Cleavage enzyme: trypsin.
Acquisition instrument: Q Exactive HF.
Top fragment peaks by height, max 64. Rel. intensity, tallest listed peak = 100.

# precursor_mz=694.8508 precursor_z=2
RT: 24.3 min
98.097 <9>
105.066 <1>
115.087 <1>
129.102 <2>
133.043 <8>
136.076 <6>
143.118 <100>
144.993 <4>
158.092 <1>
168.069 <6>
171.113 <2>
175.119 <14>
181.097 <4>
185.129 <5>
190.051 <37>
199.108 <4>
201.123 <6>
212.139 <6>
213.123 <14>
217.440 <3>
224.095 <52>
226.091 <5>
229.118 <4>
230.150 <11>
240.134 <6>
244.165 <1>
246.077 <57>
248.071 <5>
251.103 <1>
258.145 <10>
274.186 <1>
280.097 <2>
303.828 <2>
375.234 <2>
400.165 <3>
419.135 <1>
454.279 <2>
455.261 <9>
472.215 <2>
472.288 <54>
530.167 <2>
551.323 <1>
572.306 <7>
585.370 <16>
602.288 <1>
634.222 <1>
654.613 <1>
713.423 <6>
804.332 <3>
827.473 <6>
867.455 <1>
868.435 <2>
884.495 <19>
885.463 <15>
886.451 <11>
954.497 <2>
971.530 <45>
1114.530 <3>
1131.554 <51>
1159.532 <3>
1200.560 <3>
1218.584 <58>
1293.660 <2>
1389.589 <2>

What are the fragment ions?
143.118 [a(1)], 1218.584 [y(11)], 472.288 [y(4)], 1131.554 [y(10)], 971.530 [y(9)], 884.495 [y(8)], 585.370 [y(5)], 175.119 [y(1)], 230.150 [a(2)], 258.145 [b(2)], 455.261 [y(4)-NH3], 133.043 [C(cam) immonium], 713.423 [y(6)], 827.473 [y(7)], 240.134 [b(2)-H2O], 201.123 [internal TV], 248.071 [internal SC[+57.0215]], 181.097 [internal PT-H2O], 199.108 [internal PT], 400.165 [b(3)-H2O], 1114.530 [y(10)-NH3], 804.332 [b(7)], 375.234 [y(3)], 454.279 [y(4)-H2O], 171.113 [b(1)], 954.497 [y(9)-NH3], 158.092 [y(1)-NH3], 274.186 [y(2)], 419.135 [internal C[+57.0215]SGN]

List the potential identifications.
[+57.0215]-ISC[+57.0215]SGNQLPTVR
Conf.: 0.85